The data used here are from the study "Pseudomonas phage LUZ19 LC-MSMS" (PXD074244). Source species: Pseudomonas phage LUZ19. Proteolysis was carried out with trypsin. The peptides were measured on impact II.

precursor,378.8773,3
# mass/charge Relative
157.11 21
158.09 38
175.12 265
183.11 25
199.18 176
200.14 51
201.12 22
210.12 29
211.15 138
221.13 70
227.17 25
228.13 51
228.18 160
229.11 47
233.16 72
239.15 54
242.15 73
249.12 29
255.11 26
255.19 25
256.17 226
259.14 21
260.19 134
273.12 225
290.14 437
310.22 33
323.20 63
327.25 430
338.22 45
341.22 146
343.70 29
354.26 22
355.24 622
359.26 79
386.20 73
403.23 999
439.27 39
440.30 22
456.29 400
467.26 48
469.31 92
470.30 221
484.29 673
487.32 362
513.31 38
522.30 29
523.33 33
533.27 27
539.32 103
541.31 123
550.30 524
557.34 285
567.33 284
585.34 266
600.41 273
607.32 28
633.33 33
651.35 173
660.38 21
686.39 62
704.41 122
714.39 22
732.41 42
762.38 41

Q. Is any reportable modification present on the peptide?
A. No modifications to list.

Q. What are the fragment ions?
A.
175.12	y1 +R
290.14	y2 +D
403.23	y3 +I
550.30	y4 +F
651.35	y5 +T
256.17	b2 +RV
355.24	b3 +V
484.29	b4 +E
585.34	b5 +T
732.41	b6 +F
158.09	y1-NH3
273.12	y2-NH3
386.20	y3-NH3
533.27	y4-NH3
633.33	y5-H2O
762.38	y6-H2O
239.15	b2-NH3
338.22	b3-NH3
467.26	b4-NH3
567.33	b5-H2O
714.39	b6-H2O
228.18	a2
327.25	a3
456.29	a4
557.34	a5
704.41	a6
249.12	internal TF

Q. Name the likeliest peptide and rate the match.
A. RVVETFIDR (confidence 99%)

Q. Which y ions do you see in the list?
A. y1, y2, y3, y4 and y5.

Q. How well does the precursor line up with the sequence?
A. The theoretical value, m/z 378.8804, yields a relative error of -8.1 ppm.

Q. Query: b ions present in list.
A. b2, b3, b4, b5 and b6.

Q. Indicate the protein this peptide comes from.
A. Major capsid protein (gp32, A9J7B7), residues 178 to 186.